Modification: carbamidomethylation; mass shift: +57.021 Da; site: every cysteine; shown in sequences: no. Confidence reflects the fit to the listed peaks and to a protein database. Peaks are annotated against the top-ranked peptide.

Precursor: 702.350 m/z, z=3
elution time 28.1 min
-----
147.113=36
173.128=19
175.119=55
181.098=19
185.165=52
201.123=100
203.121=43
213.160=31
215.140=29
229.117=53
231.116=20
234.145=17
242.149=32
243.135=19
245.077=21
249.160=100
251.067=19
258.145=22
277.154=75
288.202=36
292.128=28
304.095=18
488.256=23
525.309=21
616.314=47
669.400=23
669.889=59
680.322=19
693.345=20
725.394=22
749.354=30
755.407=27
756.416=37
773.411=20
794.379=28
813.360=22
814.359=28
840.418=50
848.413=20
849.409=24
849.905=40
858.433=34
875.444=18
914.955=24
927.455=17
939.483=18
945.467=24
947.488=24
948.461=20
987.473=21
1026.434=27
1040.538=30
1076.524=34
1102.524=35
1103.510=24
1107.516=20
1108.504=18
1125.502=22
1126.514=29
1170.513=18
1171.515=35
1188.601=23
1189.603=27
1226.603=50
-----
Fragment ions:
y1 +R 175.119
y4 +NQA 488.256
y5 +Q 616.314
y7 +EI 858.433
y8 +E 987.473
y9 +D 1102.524
y11 2+ +EK 680.322
y13 2+ +LD 794.379
y15 2+ +IQ 914.955
b2 +LY 277.154
b7 875.444
y7-H2O 840.418
y14-H2O 2+ 849.409
y14-NH3 2+ 849.905
a2 249.160
Best hit: LYIQLDEKDEEIQNQAR (confidence 90%)
Calculated mass: 2104.0437 Da | Intensity explained: 30% | Bond coverage: 10 of 16 | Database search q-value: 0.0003 | Neutral mass: 2104.028 Da | Stretches of unproven order: L1-Y2, I3-Q4, L5-D6, E11-I12, N14-A16

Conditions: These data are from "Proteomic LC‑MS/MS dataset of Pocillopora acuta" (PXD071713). Sample organism: Pocillopora acuta. Proteins were subjected to digestion with trypsin. Data were collected with HCD fragmentation on Q Exactive HF.